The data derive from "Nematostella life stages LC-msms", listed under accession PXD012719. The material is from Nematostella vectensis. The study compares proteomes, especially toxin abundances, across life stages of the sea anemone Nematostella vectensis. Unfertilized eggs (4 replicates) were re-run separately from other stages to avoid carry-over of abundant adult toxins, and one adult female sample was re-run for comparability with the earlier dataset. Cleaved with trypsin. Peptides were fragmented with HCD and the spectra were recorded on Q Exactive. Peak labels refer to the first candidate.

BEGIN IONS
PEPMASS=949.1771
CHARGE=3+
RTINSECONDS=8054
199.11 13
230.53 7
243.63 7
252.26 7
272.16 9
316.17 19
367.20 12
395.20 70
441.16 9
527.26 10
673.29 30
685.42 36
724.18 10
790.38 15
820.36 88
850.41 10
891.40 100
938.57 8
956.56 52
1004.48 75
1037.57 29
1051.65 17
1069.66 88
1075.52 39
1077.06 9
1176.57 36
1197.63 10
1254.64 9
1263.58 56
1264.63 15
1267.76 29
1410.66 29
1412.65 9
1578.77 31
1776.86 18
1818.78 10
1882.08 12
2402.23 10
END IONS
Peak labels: 199.11 int. PT; 272.16 int. TAV; 316.17 int. PAF; 367.20 int. PTPA; 395.20 y3; 673.29 y5; 685.42 b7; 820.36 y6; 891.40 y7; 938.57 b10-18; 956.56 b10; 1004.48 y8; 1051.65 b11-18; 1069.66 b11; 1075.52 y9; 1176.57 y10; 1267.76 b13; 1410.66 y12; 1578.77 y14; 1776.86 y16
Ranking:
1. KTIATAVTLGIPTPAFSTALAFYDGYR [99%]
Theoretical neutral mass: 2844.5062 Da
Backbone bonds with an ion: 12 of 26